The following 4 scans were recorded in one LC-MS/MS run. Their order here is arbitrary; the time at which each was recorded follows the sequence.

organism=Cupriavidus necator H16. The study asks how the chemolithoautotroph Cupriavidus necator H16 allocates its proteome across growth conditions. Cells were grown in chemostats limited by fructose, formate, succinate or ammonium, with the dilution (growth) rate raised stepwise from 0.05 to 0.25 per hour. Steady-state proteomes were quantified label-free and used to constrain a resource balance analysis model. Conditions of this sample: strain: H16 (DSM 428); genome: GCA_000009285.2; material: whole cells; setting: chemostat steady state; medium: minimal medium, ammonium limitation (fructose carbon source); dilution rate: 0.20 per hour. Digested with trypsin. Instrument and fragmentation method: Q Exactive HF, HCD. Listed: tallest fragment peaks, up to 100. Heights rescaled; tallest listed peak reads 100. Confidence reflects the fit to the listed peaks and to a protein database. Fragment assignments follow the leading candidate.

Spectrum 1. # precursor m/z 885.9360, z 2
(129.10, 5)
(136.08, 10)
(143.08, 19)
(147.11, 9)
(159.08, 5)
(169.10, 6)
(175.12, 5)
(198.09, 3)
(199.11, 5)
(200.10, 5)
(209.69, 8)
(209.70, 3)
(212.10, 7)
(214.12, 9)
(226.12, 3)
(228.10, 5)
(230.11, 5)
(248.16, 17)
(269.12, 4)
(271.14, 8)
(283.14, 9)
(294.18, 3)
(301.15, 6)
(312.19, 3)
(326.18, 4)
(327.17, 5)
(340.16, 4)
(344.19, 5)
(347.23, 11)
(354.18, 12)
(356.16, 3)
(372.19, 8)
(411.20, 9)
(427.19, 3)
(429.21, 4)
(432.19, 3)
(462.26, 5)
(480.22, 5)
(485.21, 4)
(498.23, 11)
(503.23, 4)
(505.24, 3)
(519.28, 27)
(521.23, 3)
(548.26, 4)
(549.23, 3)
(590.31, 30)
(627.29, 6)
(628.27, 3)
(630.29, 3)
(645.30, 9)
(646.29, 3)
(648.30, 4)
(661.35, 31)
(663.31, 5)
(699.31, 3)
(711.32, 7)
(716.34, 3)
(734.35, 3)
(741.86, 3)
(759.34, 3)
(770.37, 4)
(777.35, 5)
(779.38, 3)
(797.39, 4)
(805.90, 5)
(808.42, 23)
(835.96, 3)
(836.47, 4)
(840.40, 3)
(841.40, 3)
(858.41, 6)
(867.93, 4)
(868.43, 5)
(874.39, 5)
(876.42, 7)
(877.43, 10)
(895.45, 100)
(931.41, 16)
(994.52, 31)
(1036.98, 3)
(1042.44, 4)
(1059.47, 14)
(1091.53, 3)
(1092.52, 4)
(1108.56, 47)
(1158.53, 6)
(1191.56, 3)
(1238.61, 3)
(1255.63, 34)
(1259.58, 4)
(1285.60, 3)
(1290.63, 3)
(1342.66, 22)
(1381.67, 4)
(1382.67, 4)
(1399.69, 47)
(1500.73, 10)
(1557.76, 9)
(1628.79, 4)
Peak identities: y1 +K = 147.11; y2 +T = 248.16; y3 +V = 347.23; y4 +D = 462.26; y5 +G = 519.28; y6 +A = 590.31; y7 +A = 661.35; y8 +F = 808.42; y9 +S = 895.45; y10 +V = 994.52; y11 +N = 1108.56; y12 +F = 1255.63; y13 +S = 1342.66; y14 +G = 1399.69; y15 +T = 1500.73; y16 +G = 1557.76; y16++ = 779.38; y17 +A = 1628.79; b2 +AA = 143.08; b3 +A = 214.12; b4 +G = 271.14; b5 +T = 372.19; b6 +G = 429.21; b8 +SF = 663.31; b9 +N = 777.35; b10 +V = 876.42; y1-H2O = 129.10; y11-NH3 = 1091.53; y12-NH3 = 1238.61; y14-H2O = 1381.67; y14-NH3 = 1382.67; y15-H2O++ = 741.86; y16-H2O++ = 770.37; y17-H2O++ = 805.90; b5-H2O = 354.18; b6-H2O = 411.20; b7-H2O = 498.23; b8-H2O = 645.30; b9-H2O = 759.34; b10-H2O = 858.41; a5 = 344.19; internal GT = 159.08; internal AAG = 200.10; internal AGT-H2O = 212.10; internal AGT = 230.11; internal NVS-H2O = 283.14; internal NVS = 301.15
What it could be: {"AAAGTGSFNVSFAAGDVTK": "99%"}
Recorded at 43.4 min

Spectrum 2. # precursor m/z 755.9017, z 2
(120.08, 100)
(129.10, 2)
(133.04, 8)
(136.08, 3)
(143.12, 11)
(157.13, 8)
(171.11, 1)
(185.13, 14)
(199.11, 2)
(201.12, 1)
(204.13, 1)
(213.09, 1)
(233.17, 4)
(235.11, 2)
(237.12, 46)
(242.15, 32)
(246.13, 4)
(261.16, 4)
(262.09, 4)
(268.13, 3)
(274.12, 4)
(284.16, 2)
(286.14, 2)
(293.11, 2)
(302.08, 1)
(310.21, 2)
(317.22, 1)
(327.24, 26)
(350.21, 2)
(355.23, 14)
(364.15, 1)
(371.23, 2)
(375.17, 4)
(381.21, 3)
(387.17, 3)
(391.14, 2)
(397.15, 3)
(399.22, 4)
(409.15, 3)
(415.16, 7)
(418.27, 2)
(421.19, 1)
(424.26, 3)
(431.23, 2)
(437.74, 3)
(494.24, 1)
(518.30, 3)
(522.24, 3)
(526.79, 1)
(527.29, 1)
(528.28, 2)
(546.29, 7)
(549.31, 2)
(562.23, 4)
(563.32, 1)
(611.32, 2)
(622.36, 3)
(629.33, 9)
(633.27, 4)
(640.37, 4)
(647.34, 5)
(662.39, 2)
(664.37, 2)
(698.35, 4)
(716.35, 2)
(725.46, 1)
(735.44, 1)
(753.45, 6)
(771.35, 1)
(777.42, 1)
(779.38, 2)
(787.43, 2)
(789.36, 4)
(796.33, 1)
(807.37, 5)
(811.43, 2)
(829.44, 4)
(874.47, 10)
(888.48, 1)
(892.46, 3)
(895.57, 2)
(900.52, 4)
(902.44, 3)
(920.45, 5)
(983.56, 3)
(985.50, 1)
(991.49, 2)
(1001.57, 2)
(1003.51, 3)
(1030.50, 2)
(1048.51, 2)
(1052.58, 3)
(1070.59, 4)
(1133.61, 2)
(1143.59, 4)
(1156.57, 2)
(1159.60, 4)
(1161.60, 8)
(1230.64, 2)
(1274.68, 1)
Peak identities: y2 +FA = 237.12; y3 +I = 350.21; y10 = 1156.57; b2 +AL = 185.13; b3 +G = 242.15; b4 +I = 355.23; b7 +PTS = 640.37; b8 +L = 753.45; b9 +F = 900.52; b10 +T = 1001.57; b11 +C(cam) = 1161.60; b12 +I = 1274.68; b7-H2O = 622.36; b8-H2O = 735.44; b10-H2O = 983.56; b11-H2O = 1143.59; a2 = 157.13; a4 = 327.24; a8 = 725.46; a11 = 1133.61; internal LG-CO = 143.12; internal LG = 171.11; internal PT = 199.11; internal SL = 201.12; internal LF-CO = 233.17; internal C(cam)I-CO = 246.13; internal LF = 261.16; internal TC(cam) = 262.09; internal PTS-H2O = 268.13; internal C(cam)I = 274.12; internal PTS = 286.14; internal TC(cam)I = 375.17; internal FTC(cam)-H2O = 391.14; internal IPTS = 399.22; internal FTC(cam) = 409.15; internal C(cam)IF = 421.19; internal LFTC(cam) = 522.24; internal PTSLF = 546.29; internal PTSLFT = 647.34; immonium F = 120.08; immonium C(cam) = 133.04
What it could be: {"ALGIPTSLFTC(cam)IFA": "99%"}
Recorded at 83.2 min

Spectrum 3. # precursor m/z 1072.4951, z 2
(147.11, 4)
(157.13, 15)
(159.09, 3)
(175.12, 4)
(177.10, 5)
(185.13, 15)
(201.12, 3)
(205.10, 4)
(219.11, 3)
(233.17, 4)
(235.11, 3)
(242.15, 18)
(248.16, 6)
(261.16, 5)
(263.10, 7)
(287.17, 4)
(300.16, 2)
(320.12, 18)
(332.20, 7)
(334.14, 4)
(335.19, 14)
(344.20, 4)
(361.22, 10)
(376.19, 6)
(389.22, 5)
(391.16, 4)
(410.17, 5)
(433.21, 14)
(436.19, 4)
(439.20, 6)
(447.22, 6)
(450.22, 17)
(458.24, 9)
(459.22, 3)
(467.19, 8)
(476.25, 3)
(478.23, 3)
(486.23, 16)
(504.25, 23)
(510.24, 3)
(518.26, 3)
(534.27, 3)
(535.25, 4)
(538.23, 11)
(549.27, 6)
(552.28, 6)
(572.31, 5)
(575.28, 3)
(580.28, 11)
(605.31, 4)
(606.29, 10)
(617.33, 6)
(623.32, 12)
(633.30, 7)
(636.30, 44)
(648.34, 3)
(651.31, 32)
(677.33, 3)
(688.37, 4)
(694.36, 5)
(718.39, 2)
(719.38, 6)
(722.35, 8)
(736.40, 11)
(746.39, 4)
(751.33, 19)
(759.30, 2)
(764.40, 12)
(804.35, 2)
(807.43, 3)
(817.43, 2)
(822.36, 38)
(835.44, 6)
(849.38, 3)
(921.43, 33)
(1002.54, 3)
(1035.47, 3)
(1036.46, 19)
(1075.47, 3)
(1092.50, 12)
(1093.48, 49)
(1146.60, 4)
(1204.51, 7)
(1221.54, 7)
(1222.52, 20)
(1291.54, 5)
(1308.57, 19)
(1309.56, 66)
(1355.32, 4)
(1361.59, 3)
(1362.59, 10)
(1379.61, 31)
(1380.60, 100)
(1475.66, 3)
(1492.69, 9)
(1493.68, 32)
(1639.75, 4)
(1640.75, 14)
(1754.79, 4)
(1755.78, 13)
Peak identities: y1 +K = 147.11; y2 +T = 248.16; y3 +S = 335.19; y4 +D = 450.22; y5 +W = 636.30; y6 +D = 751.33; y7 +A = 822.36; y8 +V = 921.43; y9 +N(deam) = 1036.46; y10 +G = 1093.48; y11 +E = 1222.52; y12 +S = 1309.56; y13 +A = 1380.60; y14 +I = 1493.68; y15 +F = 1640.75; y16 +D = 1755.78; b2 +AL = 185.13; b3 +G = 242.15; b4 +F = 389.22; b5 +D = 504.25; b6 +F = 651.31; b7 +I = 764.40; b8 +A = 835.44; y7-H2O = 804.35; y10-H2O = 1075.47; y11-H2O = 1204.51; y12-H2O = 1291.54; y13-H2O = 1362.59; y14-H2O = 1475.66; b5-H2O = 486.23; b6-H2O = 633.30; b7-H2O = 746.39; b8-H2O = 817.43; a2 = 157.13; a4 = 361.22; a5 = 476.25; a6 = 623.32; a7 = 736.40; internal GF-CO = 177.10; internal GF = 205.10; internal FI-CO = 233.17; internal FD-CO = 235.11; internal FI = 261.16; internal FD = 263.10; internal GFD = 320.12; internal FIA = 332.20; internal DFI = 376.19; internal FDF = 410.17; internal LGFD = 433.21; internal DFIA = 447.22; internal GFDF = 467.19; immonium W = 159.09
What it could be: {"ALGFDFIASEGN(deam)VADWDSTK": "98%"}
Recorded at 63.7 min

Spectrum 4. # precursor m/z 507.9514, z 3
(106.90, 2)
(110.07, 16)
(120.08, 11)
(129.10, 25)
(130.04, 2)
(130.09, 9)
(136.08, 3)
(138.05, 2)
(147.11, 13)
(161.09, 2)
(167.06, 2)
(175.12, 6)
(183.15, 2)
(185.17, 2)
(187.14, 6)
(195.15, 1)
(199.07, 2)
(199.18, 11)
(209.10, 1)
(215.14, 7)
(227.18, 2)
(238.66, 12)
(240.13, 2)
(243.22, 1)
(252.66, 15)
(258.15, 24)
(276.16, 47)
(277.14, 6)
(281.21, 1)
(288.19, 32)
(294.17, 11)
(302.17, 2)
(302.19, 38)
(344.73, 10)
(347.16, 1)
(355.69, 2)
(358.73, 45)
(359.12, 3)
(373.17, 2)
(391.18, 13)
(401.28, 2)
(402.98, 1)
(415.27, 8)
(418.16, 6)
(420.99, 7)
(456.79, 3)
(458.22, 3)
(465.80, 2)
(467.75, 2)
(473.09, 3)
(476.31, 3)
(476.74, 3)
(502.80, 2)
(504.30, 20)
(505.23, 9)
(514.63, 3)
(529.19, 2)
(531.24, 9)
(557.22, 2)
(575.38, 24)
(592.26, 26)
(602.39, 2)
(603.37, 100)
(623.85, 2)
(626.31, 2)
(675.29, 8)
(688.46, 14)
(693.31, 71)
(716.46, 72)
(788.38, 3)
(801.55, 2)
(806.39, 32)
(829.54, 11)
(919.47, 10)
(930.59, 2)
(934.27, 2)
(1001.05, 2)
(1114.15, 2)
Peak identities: y1 +K = 147.11; y2 +E = 276.16; y3 +N(deam) = 391.18; y4 +N = 505.23; y5 +S = 592.26; y6 +T = 693.31; y6++ = 347.16; y7 +I = 806.39; y8 +I = 919.47; b2 +HR = 294.17; b4 +PL = 504.30; b4++ = 252.66; b5 +V = 603.37; b5++ = 302.19; b6 +I = 716.46; b6++ = 358.73; b7 +I = 829.54; b7++ = 415.27; b8 +T = 930.59; b8++ = 465.80; b11++ +SNN(deam) = 623.85; y1-H2O = 129.10; y1-NH3 = 130.09; y2-H2O = 258.15; y3-H2O = 373.17; y6-H2O = 675.29; y7-H2O = 788.38; b2-NH3 = 277.14; b8-H2O++ = 456.79; a4 = 476.31; a5 = 575.38; a6 = 688.46; a7 = 801.55; internal IT-CO = 187.14; internal II-CO = 199.18; internal IT = 215.14; internal II = 227.18; internal ITS = 302.17; internal NN(deam)E = 359.12; internal TSNN(deam) = 418.16; immonium H = 110.07
What it could be: {"HRPLVIITSNN(deam)EK": "98%"}
Recorded at 24.8 min